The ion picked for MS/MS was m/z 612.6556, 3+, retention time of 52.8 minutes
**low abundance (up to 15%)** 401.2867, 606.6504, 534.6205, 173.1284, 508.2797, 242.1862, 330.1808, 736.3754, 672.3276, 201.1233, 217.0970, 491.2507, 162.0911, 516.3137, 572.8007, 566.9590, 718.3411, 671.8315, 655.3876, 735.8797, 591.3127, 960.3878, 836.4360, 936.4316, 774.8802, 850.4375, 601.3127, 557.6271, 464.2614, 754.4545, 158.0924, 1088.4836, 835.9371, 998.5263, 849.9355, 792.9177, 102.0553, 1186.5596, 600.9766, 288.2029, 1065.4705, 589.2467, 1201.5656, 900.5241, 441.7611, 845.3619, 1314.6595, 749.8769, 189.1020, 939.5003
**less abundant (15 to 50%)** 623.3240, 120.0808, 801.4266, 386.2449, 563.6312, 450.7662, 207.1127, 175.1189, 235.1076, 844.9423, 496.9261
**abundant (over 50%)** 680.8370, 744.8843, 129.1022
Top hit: FSLKDTEDEVRDIIR (0.99)
Modified residues: none
Molecular formula: C79H130N22O28
Precursor error: +1.3 ppm
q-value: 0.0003
Taxon: Homo sapiens
Identified fragments: 175.12 is y1, 288.20 is y2, 401.29 is y3, 516.31 is y4, 386.24 is y6^2+, 900.52 is y7, 450.77 is y7^2+, 508.28 is y8^2+, 572.80 is y9^2+, 623.32 is y10^2+, 680.84 is y11^2+, 744.88 is y12^2+, 496.93 is y12^3+, 801.43 is y13^2+, 534.62 is y13^3+, 844.94 is y14^2+, 563.63 is y14^3+, 235.11 is b2, 591.31 is b5, 936.43 is b8, 1065.47 is b9, 718.34 is b12^2+, 774.88 is b13^2+, 158.09 is y1-NH3, 655.39 is y5-NH3, 754.45 is y6-NH3, 441.76 is y7-H2O^2+, 998.53 is y8-NH3, 671.83 is y11-H2O^2+, 672.33 is y11-NH3^2+, 735.88 is y12-H2O^2+, 736.38 is y12-NH3^2+, 792.92 is y13-NH3^2+, 835.94 is y14-H2O^2+, 836.44 is y14-NH3^2+, 217.10 is b2-H2O, 330.18 is b3-H2O, 207.11 is a2, 606.65 is p-H2O^3+, 173.13 is int. SL-CO, 201.12 is int. SL, 242.19 is int. LK, 102.06 is imm. E, 120.08 is imm. F

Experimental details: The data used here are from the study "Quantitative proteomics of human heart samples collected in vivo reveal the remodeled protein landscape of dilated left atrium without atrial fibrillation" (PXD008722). Organism of origin: Homo sapiens. Conditions of this sample: material: right atrium biopsy; clinical group: mitral valve regurgitation; fraction: 10. Digestion of the proteins employed trypsin. These are HCD spectra acquired on Q Exactive.